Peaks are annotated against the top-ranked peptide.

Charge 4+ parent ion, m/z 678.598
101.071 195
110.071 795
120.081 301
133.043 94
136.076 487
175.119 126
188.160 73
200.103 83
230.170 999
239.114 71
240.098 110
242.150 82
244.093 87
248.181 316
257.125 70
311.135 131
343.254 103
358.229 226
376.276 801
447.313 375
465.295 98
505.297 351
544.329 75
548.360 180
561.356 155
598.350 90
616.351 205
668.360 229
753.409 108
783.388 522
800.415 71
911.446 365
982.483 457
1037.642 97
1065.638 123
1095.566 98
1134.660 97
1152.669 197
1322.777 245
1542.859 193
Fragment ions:
y1 +K[+229.1629]: 376.276
y2 +A: 447.313
y3 +N: 561.356
b1 +[+229.1629]-Q: 358.229
b2 +F: 505.297
b3 +Y: 668.360
b4 +D: 783.388
b5 +Q: 911.446
b6 +A: 982.483
b7 +L: 1095.566
y3-NH3: 544.329
internal QA: 200.103
internal LQ: 242.150
internal DQ: 244.093
internal QQ: 257.125
imm. Q: 101.071
imm. F: 120.081
imm. Y: 136.076
whole tag: 230.170
Candidate: [+229.1629]-QFYDQALQQAVVDDDANNAK[+229.1629] - confident
Organism: Homo sapiens
Neutral mass: 2710.363 Da
Order taken from the database: Q8-N17

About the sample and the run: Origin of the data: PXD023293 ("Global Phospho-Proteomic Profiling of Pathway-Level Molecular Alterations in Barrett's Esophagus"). The sample originates from Homo sapiens. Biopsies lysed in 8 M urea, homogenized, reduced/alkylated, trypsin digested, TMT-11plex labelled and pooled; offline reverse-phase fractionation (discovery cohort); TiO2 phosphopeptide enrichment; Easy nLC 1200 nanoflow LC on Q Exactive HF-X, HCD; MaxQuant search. The enzyme used for digestion was trypsin. Source instrument: Q Exactive HF-X. These are deconvoluted peaks, so an ion of higher charge, the precursor included, can appear at its 1+ m/z.